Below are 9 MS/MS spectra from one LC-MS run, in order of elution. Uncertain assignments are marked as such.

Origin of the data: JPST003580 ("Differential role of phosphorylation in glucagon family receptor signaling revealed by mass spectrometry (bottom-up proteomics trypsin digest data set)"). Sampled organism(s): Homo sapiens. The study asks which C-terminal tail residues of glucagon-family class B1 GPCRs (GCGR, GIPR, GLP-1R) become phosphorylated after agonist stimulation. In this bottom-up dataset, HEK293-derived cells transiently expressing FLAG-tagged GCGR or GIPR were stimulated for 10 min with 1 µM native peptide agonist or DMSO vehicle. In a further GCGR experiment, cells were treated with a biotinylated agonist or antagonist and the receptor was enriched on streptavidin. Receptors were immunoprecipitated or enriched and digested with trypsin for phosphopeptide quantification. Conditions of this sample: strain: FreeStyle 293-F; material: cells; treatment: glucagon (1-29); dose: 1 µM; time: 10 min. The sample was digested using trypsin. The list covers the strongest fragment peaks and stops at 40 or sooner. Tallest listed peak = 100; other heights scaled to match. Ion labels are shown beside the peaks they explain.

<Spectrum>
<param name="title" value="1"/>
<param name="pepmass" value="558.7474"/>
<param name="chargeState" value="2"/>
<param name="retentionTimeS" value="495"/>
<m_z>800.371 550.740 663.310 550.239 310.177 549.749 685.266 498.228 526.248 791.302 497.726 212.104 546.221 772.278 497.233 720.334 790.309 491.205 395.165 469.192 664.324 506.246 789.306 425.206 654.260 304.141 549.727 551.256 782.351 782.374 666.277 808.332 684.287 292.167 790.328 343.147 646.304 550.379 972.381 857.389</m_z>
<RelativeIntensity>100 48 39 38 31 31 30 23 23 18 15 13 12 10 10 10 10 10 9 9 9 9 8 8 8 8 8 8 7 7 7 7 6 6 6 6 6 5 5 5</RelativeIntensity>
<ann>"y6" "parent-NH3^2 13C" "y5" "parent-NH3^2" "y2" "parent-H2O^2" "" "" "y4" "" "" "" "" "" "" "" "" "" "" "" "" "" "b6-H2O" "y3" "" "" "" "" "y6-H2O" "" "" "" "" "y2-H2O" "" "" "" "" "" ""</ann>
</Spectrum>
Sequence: (+57.02)-QMHHTDYK (very low) or QM(+57.02)HHTDYK (very low) or QMH(+57.02)HTDYK (very low)
The peaks do not settle the modification site.

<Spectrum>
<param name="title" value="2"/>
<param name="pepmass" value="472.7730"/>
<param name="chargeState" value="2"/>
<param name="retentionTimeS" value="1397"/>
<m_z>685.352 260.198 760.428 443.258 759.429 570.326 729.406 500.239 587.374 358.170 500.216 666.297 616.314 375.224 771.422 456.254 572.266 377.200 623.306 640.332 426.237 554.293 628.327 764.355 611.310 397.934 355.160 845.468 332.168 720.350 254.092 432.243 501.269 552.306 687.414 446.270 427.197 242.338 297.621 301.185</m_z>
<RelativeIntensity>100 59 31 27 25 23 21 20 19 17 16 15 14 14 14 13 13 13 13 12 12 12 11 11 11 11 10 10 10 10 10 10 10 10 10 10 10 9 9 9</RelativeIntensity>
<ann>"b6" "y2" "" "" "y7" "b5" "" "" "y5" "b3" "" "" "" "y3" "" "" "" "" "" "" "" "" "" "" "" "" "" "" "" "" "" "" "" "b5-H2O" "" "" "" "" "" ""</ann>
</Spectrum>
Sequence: (+57.02)-KGDIVDIK (low)

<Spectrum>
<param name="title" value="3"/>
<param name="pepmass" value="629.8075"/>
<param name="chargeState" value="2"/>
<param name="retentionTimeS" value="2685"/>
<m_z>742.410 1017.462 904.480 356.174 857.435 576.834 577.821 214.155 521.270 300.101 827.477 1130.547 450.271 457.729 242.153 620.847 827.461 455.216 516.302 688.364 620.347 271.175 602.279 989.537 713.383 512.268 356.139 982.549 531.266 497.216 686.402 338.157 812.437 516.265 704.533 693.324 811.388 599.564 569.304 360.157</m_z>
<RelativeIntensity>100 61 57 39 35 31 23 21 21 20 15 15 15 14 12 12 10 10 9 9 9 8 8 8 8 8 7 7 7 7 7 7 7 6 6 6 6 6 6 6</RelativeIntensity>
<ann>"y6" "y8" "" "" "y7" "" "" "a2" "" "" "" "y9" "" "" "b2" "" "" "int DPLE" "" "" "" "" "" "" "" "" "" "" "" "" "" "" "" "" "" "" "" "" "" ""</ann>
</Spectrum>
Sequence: (+57.02)-ALC(+57.02)DPLEEVR (very low)

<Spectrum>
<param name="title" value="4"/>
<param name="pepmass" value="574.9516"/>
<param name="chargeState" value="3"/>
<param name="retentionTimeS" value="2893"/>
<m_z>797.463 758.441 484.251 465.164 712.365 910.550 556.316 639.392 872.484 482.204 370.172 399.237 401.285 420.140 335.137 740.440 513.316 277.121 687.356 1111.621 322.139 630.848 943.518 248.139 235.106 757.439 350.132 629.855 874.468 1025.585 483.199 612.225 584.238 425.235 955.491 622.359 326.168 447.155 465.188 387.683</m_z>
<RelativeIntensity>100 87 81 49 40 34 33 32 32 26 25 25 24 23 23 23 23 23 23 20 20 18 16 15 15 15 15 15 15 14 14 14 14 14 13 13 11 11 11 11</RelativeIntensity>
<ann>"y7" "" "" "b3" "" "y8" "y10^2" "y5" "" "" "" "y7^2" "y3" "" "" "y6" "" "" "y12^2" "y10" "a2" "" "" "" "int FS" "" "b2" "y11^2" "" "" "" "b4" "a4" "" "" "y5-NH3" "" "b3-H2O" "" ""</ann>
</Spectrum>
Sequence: (+57.02)-YEDFSNLGTTHLLR (moderate)

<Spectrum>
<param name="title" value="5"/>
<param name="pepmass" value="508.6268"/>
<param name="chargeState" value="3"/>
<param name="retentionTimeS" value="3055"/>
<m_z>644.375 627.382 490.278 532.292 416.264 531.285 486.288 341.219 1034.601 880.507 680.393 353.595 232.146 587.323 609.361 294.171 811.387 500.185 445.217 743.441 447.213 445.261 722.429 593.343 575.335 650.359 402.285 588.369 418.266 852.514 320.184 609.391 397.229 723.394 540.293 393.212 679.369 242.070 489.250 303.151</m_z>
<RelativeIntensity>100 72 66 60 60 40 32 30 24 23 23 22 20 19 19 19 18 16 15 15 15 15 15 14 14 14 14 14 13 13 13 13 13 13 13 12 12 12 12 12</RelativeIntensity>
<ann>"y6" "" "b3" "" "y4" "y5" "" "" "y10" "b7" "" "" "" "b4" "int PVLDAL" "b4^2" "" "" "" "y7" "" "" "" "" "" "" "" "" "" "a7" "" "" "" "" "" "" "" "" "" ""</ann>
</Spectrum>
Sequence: (+57.02)-LYRPPPVLDALGR (moderate)

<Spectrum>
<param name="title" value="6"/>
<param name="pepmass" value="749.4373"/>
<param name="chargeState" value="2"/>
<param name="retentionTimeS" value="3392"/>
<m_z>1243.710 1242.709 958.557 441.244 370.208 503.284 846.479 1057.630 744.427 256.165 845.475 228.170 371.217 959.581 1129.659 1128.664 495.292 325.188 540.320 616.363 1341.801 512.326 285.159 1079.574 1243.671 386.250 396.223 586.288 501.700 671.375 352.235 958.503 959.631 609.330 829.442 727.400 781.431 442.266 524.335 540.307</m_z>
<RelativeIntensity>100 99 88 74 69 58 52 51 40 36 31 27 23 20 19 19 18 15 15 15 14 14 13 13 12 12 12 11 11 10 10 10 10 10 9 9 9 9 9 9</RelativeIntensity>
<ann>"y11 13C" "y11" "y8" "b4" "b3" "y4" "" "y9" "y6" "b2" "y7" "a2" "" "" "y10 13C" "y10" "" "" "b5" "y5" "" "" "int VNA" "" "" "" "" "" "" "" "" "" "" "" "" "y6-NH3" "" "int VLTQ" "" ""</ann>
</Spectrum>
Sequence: (+57.02)-VVNAVLTQIDQIK (moderate)

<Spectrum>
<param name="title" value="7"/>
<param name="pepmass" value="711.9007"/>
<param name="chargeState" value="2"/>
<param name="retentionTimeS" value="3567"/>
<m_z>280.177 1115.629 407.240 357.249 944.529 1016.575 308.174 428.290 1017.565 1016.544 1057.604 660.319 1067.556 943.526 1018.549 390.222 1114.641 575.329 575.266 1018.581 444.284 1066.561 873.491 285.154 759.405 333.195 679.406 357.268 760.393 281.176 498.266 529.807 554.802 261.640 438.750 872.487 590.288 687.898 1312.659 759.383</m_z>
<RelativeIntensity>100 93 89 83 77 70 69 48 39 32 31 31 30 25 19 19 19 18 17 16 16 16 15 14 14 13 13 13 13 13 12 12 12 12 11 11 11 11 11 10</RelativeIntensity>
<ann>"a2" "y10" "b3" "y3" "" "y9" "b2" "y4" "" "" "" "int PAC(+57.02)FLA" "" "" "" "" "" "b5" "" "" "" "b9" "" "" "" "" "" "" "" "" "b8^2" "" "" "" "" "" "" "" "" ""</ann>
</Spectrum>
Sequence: (+57.02)-HIVPAC(+57.02)FLAPLK (very low) or H(+57.02)IVPAC(+57.02)FLAPLK (very low)
The peaks do not settle the modification site.

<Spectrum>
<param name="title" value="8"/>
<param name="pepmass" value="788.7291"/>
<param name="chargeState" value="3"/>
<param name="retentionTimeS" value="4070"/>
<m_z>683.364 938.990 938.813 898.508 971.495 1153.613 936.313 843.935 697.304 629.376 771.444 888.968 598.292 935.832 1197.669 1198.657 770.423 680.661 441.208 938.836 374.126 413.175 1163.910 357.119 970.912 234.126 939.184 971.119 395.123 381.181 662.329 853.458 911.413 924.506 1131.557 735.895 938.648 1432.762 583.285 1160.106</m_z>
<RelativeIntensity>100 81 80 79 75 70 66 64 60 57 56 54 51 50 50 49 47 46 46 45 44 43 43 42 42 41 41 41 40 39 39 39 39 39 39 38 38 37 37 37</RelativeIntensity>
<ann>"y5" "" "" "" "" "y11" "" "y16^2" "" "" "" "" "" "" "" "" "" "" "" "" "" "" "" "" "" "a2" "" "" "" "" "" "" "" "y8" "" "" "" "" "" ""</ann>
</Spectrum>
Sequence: NFESLSEAFSVASAAAVLSH(+57.02)NR (very low)

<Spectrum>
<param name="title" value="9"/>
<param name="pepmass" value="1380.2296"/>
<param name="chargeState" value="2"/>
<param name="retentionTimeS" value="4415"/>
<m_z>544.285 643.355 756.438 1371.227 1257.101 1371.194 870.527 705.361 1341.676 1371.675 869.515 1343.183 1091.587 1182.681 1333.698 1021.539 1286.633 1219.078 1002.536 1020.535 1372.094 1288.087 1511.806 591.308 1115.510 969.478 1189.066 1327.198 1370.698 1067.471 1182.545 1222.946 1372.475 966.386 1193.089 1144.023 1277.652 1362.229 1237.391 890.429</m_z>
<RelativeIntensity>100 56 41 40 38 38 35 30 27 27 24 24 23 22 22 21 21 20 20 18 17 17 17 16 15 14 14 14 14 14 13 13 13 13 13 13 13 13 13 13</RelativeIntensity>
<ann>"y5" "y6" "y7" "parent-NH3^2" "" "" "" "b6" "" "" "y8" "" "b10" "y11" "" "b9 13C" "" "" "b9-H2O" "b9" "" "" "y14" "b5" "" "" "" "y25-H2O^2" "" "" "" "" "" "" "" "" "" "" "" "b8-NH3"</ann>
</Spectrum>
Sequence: SNYLLNTTIAGVEEADVVLLVGTNPR as its M+1 isotope (moderate)